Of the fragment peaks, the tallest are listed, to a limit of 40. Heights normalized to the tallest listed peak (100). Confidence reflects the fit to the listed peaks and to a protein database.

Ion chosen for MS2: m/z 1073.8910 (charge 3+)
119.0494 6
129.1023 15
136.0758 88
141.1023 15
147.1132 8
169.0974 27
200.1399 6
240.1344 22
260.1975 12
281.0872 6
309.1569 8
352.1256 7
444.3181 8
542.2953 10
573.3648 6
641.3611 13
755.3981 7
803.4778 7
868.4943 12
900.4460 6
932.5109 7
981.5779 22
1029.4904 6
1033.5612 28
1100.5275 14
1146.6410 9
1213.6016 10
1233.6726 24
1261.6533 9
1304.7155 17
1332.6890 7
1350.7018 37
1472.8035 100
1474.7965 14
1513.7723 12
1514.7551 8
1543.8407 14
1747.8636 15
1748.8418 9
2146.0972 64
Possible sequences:
  KGGGEIVNLLGN[Ammonia-loss]GSAYYAPAASLTEMVEAILK: 70%
Precursor neutral mass: 3218.651 Da
Fragment matches: y1-H2O = 129.1023, imm. Y = 136.0758, y1 = 147.1132, b2-NH3 = 169.0974, APA internal = 240.1344, y2 = 260.1975, y4 = 444.3181, b6 = 542.2953, y5 = 573.3648, b7 = 641.3611, b8 = 755.3981, y7 = 803.4778, b9 = 868.4943, y8 = 932.5109, b10 = 981.5779, y9 = 1033.5612, y10 = 1146.6410, y11 = 1233.6726, b14-H2O = 1261.6533, y12 = 1304.7155, b15-H2O = 1332.6890, b15 = 1350.7018, y14 = 1472.8035, b16 = 1513.7723, y15 = 1543.8407, b18 = 1747.8636

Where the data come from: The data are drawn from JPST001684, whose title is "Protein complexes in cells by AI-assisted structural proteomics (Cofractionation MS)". The sample originates from Bacillus subtilis subsp. subtilis str. 168. Recorded for this sample: strain: 168. Digestion of the proteins employed trypsin. Tandem mass spectra were obtained on Q Exactive.